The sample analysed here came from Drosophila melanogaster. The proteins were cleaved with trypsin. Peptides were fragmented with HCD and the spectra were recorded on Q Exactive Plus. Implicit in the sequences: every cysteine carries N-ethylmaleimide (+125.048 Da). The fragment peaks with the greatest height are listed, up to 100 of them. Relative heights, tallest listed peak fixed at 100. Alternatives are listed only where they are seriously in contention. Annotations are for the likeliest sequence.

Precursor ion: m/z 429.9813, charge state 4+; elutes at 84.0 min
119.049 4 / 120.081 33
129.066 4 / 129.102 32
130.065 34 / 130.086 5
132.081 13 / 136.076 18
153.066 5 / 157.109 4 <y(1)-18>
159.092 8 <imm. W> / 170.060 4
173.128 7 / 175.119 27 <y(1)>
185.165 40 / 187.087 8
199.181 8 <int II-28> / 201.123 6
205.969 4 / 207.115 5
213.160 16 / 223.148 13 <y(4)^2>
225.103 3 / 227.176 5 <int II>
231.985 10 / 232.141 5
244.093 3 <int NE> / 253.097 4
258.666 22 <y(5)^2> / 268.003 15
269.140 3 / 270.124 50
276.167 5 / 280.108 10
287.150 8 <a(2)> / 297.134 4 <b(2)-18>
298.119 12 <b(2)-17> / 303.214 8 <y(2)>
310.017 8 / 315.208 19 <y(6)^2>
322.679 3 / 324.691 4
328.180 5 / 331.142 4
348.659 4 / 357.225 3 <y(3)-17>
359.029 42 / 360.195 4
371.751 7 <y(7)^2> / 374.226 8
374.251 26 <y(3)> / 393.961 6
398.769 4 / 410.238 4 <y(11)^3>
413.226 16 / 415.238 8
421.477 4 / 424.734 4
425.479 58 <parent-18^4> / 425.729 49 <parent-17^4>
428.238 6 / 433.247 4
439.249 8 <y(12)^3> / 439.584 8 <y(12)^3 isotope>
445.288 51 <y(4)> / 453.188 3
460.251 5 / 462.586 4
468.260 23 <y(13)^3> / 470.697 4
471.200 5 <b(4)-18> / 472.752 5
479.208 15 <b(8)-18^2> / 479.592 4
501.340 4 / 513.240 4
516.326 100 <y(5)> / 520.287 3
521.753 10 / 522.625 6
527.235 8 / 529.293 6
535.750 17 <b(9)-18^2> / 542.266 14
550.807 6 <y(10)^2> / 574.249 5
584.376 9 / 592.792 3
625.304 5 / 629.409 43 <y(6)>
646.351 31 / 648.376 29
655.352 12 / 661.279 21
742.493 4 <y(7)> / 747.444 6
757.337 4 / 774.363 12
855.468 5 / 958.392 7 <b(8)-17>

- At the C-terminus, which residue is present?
  R (arginine).

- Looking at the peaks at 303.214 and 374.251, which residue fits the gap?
  The gap amounts to 71.037; the matching residue is alanine (A) at residue mass 71.037.

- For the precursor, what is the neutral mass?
  Taking the proton mass 1.00728 off the m/z and then multiplying by 4 gives 1715.896 Da.

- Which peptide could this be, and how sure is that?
  QWSSKDNEIIAAAKR [confident, 99%]